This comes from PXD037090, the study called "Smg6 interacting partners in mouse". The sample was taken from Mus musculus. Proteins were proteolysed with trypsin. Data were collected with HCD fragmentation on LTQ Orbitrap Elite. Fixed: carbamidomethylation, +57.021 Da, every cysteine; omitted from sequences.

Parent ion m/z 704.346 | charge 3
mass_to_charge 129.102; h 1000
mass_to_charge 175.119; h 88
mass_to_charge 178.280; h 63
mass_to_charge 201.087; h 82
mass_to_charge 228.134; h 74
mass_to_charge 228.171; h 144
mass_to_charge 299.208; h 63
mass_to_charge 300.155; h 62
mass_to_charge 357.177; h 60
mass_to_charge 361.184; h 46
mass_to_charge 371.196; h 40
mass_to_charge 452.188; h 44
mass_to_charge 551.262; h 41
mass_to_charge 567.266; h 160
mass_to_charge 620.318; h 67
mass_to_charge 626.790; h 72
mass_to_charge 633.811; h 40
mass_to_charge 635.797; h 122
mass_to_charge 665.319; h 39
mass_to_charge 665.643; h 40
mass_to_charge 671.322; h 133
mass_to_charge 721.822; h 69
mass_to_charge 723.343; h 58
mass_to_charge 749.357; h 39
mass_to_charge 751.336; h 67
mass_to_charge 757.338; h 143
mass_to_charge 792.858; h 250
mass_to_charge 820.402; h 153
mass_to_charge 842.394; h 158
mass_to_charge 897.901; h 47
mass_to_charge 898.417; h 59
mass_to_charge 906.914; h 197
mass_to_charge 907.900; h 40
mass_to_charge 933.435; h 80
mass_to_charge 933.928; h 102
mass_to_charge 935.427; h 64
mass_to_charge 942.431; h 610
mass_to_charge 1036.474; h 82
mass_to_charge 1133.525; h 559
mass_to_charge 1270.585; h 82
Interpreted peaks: y1 +R 175.12; y3 +GE 361.18; y5 +MK 620.32; y6 +E 749.36; y7 +A 820.40; y8 +D 935.43; y9 +T 1036.47; y10 +P 1133.53; y10^2 567.27; y11 +H 1270.59; y11^2 635.80; y13^2 +GD 721.82; y14^2 +A 757.34; y15^2 +A 792.86; y16^2 +V 842.39; y17^2 +E 906.91; y18^2 +A 942.43; y19^3 +K 671.32; b2 +VK 228.17; b3 +A 299.21; y11-H2O^2 626.79; y17-H2O^2 897.90; y18-H2O^2 933.44; internal AE 201.09; internal AEV 300.16; y18-H2O^2 13C 933.93
Call: VKAEVAAGDHPTDAEMKGER
ID confidence: high, 99%
Competing matches: none
Calculated mass: 2110.0113 Da
Share of listed intensity explained: 69%
Bond coverage: 16 of 19
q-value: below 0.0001
Organism: Mus musculus
Observed mass: 2110.016 Da